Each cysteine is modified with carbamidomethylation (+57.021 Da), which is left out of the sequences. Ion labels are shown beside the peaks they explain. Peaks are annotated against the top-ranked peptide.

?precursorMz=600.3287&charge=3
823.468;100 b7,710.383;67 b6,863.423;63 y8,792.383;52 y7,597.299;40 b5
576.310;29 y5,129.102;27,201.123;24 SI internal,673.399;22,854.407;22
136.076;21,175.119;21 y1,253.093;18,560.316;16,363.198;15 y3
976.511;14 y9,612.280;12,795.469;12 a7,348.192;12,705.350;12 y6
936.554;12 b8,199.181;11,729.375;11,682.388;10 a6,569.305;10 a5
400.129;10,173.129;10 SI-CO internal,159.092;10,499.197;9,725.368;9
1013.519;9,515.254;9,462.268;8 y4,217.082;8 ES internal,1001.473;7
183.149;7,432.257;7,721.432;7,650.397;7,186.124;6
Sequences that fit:
* [-17.0265]-QRESIILIASENVTSR	very high, 99%
Mods: cyclisation to pyroglutamate on the N-terminus; Explained intensity: 65%; Bond coverage: 10 of 15; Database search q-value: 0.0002; Protein match: Serine hydroxymethyltransferase (BJF96_g4155, A0A2J8F664); Protein positions: 40-55; Measured neutral mass: 1797.964 Da

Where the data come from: Sample origin: Verticillium dahliae JR2. Conditions of this sample: strain: JR2; material: mycelium; medium: potato dextrose medium; time: 5 days growth; extract: GFP-Trap pull-down eluate. Digestion protease: trypsin. Instrument of acquisition: Q Exactive HF. The software merged each recognised isotope cluster into one peak at charge 1.